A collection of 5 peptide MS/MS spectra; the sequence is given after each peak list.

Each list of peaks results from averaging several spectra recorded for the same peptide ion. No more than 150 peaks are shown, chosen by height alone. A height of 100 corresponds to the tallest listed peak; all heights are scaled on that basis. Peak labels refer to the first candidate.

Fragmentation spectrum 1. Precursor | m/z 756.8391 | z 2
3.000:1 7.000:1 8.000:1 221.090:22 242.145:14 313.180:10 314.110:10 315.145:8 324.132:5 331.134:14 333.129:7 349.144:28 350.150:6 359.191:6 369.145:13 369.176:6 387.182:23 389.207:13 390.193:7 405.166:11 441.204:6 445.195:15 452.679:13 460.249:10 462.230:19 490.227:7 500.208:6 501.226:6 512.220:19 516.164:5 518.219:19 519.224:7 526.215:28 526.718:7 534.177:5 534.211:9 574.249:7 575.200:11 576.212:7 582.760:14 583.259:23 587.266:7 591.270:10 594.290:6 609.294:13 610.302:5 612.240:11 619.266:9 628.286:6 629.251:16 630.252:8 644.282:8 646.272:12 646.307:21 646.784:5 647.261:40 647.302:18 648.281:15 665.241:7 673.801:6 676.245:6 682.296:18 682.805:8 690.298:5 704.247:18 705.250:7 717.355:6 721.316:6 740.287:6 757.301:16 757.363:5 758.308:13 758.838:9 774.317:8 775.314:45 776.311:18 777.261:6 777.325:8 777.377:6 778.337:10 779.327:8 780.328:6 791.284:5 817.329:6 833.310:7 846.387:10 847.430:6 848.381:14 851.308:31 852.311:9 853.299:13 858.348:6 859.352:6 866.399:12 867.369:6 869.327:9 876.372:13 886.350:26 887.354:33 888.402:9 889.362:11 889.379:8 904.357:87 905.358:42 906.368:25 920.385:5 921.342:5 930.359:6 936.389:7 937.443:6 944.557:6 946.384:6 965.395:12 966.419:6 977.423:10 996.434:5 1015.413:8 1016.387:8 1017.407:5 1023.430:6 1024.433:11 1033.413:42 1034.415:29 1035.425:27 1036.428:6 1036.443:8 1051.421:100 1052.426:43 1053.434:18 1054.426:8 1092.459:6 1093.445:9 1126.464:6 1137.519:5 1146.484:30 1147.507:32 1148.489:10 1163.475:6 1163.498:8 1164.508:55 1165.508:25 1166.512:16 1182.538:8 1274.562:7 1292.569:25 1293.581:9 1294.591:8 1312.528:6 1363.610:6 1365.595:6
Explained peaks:
| m/z | ion |
|---|---|
| 221.090 | y2 |
| 349.144 | y3 |
| 462.230 | y4 |
| 609.294 | y5 |
| 866.399 | y7 |
| 1126.464 | y9 |
| 1312.528 | y11 |
| 387.182 | b4 |
| 518.219 | b5 |
| 647.261 | b6 |
| 775.314 | b7 |
| 904.357 | b8 |
| 1051.421 | b9 |
| 1164.508 | b10 |
| 1292.569 | b11 |
| 1363.610 | b12 |
| 331.134 | y3-H2O |
| 721.316 | y6-NH3 |
| 848.381 | y7-H2O |
| 977.423 | y8-H2O |
| 369.176 | b4-H2O |
| 500.208 | b5-H2O |
| 629.251 | b6-H2O |
| 886.350 | b8-H2O |
| 1033.413 | b9-H2O |
| 1146.484 | b10-H2O |
| 1274.562 | b11-H2O |
| 359.191 | a4 |
| 490.227 | a5 |
| 619.266 | a6 |
| 876.372 | a8 |
| 1023.430 | a9 |
| 242.145 | int LQ |
| 313.180 | int LQA |
| 389.207 | int FLQ |
| 390.193 | int EFL |
| 405.166 | int QEF |
| 460.249 | int FLQA |
| 534.211 | int EQEF |
| 350.150 | y3 isotope |
| 519.224 | b5 isotope |
| 610.302 | y5 isotope |
| 630.252 | b6-H2O isotope |
| 776.311 | b7 isotope |
| 777.325 | b7 2nd isotope |
| 905.358 | b8 isotope |
| 906.368 | b8 2nd isotope |
| 1034.415 | b9-H2O isotope |
| 1035.425 | b9-H2O 2nd isotope |
| 1036.428 | b9-H2O 3rd isotope |
| 1036.443 | b9-H2O 3rd isotope |
| 1052.426 | b9 isotope |
| 1053.434 | b9 2nd isotope |
| 1054.426 | b9 3rd isotope |
| 1147.507 | b10-H2O isotope |
| 1165.508 | b10 isotope |
| 1166.512 | b10 2nd isotope |
| 1293.581 | b11 isotope |
| 1294.591 | b11 2nd isotope |
Sequences that fit: {"SIGEMEQEFLQAM": 0.99}
Formula: C64H101N15O23S2

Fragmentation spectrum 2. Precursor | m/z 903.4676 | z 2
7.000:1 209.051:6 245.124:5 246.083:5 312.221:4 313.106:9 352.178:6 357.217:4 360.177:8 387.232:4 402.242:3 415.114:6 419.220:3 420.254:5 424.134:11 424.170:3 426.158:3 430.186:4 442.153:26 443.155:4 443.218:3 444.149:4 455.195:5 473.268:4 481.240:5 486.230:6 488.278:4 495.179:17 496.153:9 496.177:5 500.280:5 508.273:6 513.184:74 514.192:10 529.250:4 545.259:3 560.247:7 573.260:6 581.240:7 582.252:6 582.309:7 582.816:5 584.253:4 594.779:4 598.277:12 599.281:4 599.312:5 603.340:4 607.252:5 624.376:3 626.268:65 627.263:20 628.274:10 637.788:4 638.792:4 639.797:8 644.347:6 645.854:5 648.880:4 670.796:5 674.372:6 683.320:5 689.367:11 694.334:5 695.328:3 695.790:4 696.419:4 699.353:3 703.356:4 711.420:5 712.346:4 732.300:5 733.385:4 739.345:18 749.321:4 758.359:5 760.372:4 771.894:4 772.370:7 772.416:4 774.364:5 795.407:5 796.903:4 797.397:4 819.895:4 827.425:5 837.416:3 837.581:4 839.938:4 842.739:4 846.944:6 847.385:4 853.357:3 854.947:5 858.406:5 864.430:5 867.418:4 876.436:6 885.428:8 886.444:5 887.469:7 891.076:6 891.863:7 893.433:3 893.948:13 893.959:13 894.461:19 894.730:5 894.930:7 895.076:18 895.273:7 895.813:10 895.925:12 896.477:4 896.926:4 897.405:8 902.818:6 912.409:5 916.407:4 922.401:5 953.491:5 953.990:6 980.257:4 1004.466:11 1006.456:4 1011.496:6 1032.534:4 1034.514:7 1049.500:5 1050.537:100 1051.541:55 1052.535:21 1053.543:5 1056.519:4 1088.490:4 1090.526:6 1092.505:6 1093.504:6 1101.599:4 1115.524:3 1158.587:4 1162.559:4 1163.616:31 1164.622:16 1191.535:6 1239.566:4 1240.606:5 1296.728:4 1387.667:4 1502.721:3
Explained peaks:
| m/z | ion |
|---|---|
| 689.367 | y6 |
| 953.491 | y8 |
| 1050.537 | y9 |
| 1163.616 | y10 |
| 582.309 | y10++ |
| 674.372 | y12++ |
| 357.217 | y3-NH3 |
| 1032.534 | y9-H2O |
| 313.106 | b3-NH3 |
| 442.153 | b4-NH3 |
| 513.184 | b5-NH3 |
| 626.268 | b6-NH3 |
| 739.345 | b7-NH3 |
| 894.461 | precursor-H2O++ |
| 894.930 | precursor-NH3++ |
| 443.155 | b4-NH3 isotope |
| 514.192 | b5-NH3 isotope |
| 582.816 | y10++ isotope |
| 627.263 | b6-NH3 isotope |
| 628.274 | b6-NH3 2nd isotope |
| 1051.541 | y9 isotope |
| 1052.535 | y9 2nd isotope |
| 1053.543 | y9 3rd isotope |
| 1164.622 | y10 isotope |
Sequences that fit: {"QNSEAILPTYSDLLNK": 0.90}
Formula: C79H128N20O28

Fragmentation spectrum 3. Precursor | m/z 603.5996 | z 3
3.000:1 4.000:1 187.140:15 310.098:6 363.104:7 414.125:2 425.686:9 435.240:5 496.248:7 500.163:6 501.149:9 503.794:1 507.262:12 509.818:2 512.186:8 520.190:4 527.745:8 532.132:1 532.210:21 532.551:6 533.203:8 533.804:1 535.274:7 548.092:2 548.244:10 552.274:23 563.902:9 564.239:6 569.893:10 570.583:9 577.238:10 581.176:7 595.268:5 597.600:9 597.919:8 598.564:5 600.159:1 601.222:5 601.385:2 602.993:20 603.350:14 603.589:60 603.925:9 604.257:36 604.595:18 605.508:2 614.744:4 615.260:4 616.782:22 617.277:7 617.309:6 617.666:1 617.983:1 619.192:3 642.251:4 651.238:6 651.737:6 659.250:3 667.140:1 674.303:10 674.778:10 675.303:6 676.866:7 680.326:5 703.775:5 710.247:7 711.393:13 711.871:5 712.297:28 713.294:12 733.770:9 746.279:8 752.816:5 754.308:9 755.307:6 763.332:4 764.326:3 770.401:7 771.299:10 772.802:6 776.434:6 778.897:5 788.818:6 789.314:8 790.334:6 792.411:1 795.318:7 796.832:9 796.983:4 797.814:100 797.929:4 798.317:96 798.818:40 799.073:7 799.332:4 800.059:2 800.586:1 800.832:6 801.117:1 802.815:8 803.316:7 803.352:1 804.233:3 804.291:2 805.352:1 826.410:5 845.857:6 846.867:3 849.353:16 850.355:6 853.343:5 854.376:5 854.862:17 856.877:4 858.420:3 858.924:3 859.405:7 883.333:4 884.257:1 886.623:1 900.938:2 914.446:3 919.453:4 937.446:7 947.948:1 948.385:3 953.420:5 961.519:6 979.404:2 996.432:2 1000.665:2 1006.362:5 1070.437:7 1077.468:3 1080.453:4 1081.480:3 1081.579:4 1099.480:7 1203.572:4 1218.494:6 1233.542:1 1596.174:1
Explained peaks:
| m/z | ion |
|---|---|
| 552.274 | y6 |
| 712.297 | y7 |
| 849.353 | y8 |
| 996.432 | y9 |
| 548.244 | y10++ |
| 616.782 | y11++ |
| 674.303 | y12++ |
| 754.308 | y13++ |
| 797.814 | y14++ |
| 854.376 | y15++ |
| 577.238 | b5 |
| 979.404 | y9-NH3 |
| 1077.468 | y10-H2O |
| 788.818 | y14-H2O++ |
| 789.314 | y14-NH3++ |
| 845.857 | y15-NH3++ |
| 795.318 | b7-H2O |
| 187.140 | a2 |
| 597.600 | precursor-H2O+++ |
| 597.919 | precursor-NH3+++ |
| 603.589 | precursor+++ |
| 512.186 | int C[Carbamidomethyl]DHV |
| 603.925 | precursor+++ isotope |
| 617.277 | y11++ isotope |
| 713.294 | y7 isotope |
| 798.317 | y14++ isotope |
| 798.818 | y14++ 2nd isotope |
| 799.332 | y14++ 3rd isotope |
| 850.355 | y8 isotope |
Sequences that fit: {"TLSC[Carbamidomethyl]DHVFHC[Carbamidomethyl]GGGSFK": 0.99}
Formula: C77H113N23O24S2

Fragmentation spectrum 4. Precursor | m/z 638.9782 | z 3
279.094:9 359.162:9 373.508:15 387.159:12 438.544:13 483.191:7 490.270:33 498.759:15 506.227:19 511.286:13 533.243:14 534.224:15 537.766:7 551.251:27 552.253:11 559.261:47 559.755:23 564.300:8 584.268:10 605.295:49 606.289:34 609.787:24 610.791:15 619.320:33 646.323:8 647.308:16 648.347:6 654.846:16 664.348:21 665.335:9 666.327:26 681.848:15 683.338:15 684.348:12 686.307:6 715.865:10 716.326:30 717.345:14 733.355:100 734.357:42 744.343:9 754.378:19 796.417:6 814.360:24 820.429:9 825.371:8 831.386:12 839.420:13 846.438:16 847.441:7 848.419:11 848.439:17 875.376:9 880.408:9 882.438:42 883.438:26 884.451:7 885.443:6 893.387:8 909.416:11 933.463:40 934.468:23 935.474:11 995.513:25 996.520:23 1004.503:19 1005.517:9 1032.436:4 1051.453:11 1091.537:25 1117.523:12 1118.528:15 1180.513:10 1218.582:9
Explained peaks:
| m/z | ion |
|---|---|
| 490.270 | y4 |
| 605.295 | y5 |
| 733.355 | y6 |
| 846.438 | y7 |
| 933.463 | y8 |
| 1004.503 | y9 |
| 1091.537 | y10 |
| 551.251 | b4 |
| 664.348 | b5 |
| 716.326 | y6-NH3 |
| 537.766 | y10-NH3++ |
| 387.159 | b3-NH3 |
| 533.243 | b4-H2O |
| 534.224 | b4-NH3 |
| 646.323 | b5-H2O |
| 647.308 | b5-NH3 |
| 893.387 | b7-H2O |
| 1051.453 | b9-H2O |
| 552.253 | b4 isotope |
| 606.289 | y5 isotope |
| 734.357 | y6 isotope |
| 847.441 | y7 isotope |
| 934.468 | y8 isotope |
| 935.474 | y8 2nd isotope |
| 1005.517 | y9 isotope |
Sequences that fit: {"QQFFLC[Carbamidomethyl]SASLQDMIAR": 0.99}
Formula: C83H131N23O25S2

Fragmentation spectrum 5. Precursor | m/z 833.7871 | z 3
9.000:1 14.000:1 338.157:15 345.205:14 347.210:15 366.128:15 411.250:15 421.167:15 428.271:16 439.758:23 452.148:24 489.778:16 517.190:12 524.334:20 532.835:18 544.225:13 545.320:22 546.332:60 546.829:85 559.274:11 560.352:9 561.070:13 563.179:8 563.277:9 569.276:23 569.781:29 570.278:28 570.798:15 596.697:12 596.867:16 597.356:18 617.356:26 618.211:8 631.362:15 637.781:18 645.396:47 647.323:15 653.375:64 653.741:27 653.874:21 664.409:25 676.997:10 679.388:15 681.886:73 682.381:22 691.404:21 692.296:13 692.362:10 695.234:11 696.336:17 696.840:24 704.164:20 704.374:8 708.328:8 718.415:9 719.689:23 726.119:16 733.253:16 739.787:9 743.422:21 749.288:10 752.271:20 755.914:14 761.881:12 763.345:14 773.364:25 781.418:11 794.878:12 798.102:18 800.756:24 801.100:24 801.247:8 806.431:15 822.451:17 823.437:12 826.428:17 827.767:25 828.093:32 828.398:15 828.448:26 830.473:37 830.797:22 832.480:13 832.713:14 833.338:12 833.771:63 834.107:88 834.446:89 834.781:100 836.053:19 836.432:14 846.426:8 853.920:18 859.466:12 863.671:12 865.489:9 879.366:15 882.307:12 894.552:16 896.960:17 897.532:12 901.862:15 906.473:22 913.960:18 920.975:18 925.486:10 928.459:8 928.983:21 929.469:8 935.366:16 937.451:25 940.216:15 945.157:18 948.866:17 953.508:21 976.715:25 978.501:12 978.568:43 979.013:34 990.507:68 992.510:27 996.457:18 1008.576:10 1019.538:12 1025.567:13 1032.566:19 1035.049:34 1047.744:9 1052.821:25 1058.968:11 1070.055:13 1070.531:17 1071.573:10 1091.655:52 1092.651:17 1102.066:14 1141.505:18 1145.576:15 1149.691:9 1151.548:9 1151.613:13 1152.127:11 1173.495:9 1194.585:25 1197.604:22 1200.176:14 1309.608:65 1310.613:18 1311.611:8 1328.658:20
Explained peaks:
| m/z | ion |
|---|---|
| 345.205 | y3 |
| 545.320 | y5 |
| 830.473 | y7 |
| 990.507 | y8 |
| 569.276 | y9++ |
| 1194.585 | y10 |
| 1309.608 | y11 |
| 846.426 | y15++ |
| 411.250 | b4 |
| 524.334 | b5 |
| 865.489 | b8 |
| 978.568 | b9 |
| 489.778 | b9++ |
| 1091.655 | b10 |
| 546.332 | b10++ |
| 653.375 | b12++ |
| 681.886 | b13++ |
| 928.459 | b16++ |
| 696.336 | y12-NH3++ |
| 906.473 | y16-NH3++ |
| 826.428 | b15-H2O++ |
| 1025.567 | b18-H2O++ |
| 827.767 | precursor-H2O+++ |
| 833.771 | precursor+++ |
| 569.781 | y9++ isotope |
| 570.278 | y9++ 2nd isotope |
| 653.874 | b12++ isotope |
| 682.381 | b13++ isotope |
| 696.840 | y12-NH3++ isotope |
| 828.093 | precursor-H2O+++ isotope |
| 834.107 | precursor+++ isotope |
| 834.446 | precursor+++ 2nd isotope |
| 834.781 | precursor+++ 3rd isotope |
| 1092.651 | b10 isotope |
| 1310.613 | y11 isotope |
| 1311.611 | y11 2nd isotope |
Sequences that fit: {"TPVLLFHGLLVDGFC[Carbamidomethyl]WVLSTPK": 0.99}
Formula: C120H183N27O29S

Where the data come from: Organism of origin: Zea mays. Fragmentation was done with CID.